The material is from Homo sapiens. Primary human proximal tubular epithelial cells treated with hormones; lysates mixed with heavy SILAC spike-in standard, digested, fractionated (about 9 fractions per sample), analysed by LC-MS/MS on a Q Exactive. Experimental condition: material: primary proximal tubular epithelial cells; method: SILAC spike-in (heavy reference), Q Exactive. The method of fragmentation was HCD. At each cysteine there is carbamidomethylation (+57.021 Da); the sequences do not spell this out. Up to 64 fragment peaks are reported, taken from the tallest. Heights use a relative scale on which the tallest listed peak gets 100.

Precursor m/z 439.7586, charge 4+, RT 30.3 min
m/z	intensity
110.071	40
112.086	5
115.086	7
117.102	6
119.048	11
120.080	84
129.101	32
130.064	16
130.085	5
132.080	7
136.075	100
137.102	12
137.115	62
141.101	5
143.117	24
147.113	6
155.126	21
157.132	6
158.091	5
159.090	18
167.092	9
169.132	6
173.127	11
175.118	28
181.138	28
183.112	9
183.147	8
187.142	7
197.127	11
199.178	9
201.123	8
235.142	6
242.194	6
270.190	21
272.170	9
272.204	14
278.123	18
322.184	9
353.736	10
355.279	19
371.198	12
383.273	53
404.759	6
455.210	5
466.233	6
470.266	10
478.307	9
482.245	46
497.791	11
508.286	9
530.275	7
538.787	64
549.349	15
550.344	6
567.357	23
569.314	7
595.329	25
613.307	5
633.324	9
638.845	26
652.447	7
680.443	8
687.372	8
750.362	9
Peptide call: RLLPSLIGRHFYQR - 99%
Modified residues: none; Formula: C81H130N26O18; Precursor error: -0.2 ppm; Explained intensity: 58%; Backbone bonds with an ion: 10 of 13; From protein: Ribosomal L1 domain-containing protein 1 (RSL1D1, O76021); Order not shown by the fragments: R1-L2, G8-R9, Y12-Q13
Fragment annotation:
mz,ion
110.071,imm H
112.086,imm R-NH3
120.080,imm F
136.075,imm Y
158.091,y(1)-NH3
173.127,internal SL-CO
175.118,y(1)
183.112,internal SL-H2O
201.123,internal SL
242.194,a(2)
270.190,b(2)
355.279,a(3)
383.273,b(3)
466.233,y(3)
482.245,y(7)++
530.275,y(8)-NH3++
538.787,y(8)++
549.349,b(5)-H2O
567.357,b(5)
595.329,y(9)++
613.307,y(4)
638.845,y(10)++
652.447,a(6)
680.443,b(6)
687.372,y(11)++
750.362,y(5)